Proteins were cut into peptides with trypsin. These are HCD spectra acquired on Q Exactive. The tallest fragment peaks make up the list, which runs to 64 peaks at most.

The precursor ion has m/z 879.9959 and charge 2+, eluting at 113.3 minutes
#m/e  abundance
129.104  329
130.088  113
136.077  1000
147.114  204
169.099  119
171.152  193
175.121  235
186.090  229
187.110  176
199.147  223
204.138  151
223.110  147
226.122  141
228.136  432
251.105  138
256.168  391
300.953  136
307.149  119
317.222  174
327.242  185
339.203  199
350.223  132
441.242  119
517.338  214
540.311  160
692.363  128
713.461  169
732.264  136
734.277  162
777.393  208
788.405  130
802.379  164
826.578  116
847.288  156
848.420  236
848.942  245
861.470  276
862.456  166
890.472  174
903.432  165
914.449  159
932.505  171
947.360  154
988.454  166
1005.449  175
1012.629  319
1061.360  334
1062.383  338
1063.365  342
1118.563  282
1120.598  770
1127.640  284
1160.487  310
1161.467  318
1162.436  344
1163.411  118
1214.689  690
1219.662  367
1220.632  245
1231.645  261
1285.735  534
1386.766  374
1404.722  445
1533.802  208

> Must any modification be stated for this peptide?
Yes. The peptide carries the following: carbamidomethylation on C11.

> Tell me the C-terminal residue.
Lysine (K)

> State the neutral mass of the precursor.
It is 1757.977 Da, since (m/z − 1.00728) × 2 gives that value.

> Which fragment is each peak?
y(1)-H2O+ 129.10, y(1)-NH3+ 130.09, y(1)+ 147.11, a(2)+ 171.15, y(2)-NH3+ 187.11, b(2)+ 199.15, y(2)+ 204.14, b(3)+ 256.17, y(3)+ 317.22, y(5)+ 517.34, b(6)+ 540.31, y(8)+ 861.47, y(9)+ 932.51, y(11)+ 1120.60, y(12)+ 1219.66, y(14)+ 1404.72

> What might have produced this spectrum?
{"VVGVGQVGMAC[+57.0215]AISILGK": "99%"}

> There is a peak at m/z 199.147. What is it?
The signal at m/z 199.147 is annotated b(2)+: the first 2 residues (VV), charge 1+.

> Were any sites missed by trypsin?
None were missed.

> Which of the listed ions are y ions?
y1, y2, y3, y5, y8, y9, y11, y12 and y14.